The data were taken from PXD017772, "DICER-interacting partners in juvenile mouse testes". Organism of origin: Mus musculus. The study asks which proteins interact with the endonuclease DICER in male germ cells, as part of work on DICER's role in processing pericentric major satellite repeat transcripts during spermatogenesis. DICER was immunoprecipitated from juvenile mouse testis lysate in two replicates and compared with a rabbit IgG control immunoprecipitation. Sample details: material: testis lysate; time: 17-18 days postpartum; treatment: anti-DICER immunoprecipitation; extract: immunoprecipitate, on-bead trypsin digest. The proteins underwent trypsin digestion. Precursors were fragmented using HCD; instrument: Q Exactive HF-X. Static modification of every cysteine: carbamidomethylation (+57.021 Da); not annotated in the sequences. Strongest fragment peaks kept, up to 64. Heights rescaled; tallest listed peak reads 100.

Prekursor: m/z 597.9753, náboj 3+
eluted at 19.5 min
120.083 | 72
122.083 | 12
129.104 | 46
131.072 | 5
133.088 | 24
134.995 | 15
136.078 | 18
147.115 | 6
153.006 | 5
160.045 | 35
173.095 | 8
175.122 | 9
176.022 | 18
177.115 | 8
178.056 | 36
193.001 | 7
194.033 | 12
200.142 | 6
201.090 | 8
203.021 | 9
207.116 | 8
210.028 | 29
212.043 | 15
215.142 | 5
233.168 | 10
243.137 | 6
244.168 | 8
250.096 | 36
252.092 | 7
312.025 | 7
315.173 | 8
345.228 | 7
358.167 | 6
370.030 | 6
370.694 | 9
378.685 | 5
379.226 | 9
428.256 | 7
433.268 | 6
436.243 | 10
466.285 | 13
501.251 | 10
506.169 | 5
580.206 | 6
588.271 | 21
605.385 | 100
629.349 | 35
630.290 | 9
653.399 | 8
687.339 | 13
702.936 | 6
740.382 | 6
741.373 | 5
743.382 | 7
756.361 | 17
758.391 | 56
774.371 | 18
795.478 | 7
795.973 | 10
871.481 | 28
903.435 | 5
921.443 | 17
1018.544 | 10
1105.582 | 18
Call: KADGSEVSFLEYYRK [probable]
Mods: none
Chemical formula: C81H122N20O26
Intensity explained: 46%
Cleavages seen: 9 of 14
Protein's organism: Mus musculus
Precursor neutral mass: 1790.904 Da
Fragment annotation: 120.083 is F immonium; 129.104 is y1-H2O; 136.078 is Y immonium; 147.115 is y1; 200.142 is b2; 215.142 is internal LE-CO; 243.137 is internal LE; 315.173 is y4++; 370.694 is y5-H2O++; 378.685 is b8-H2O++; 436.243 is y6++; 466.285 is y3; 588.271 is b6; 629.349 is y4; 687.339 is b7; 740.382 is y5-H2O; 741.373 is y5-NH3; 756.361 is b8-H2O; 758.391 is y5; 774.371 is b8; 871.481 is y6; 903.435 is b9-H2O; 921.443 is b9; 1018.544 is y7; 1105.582 is y8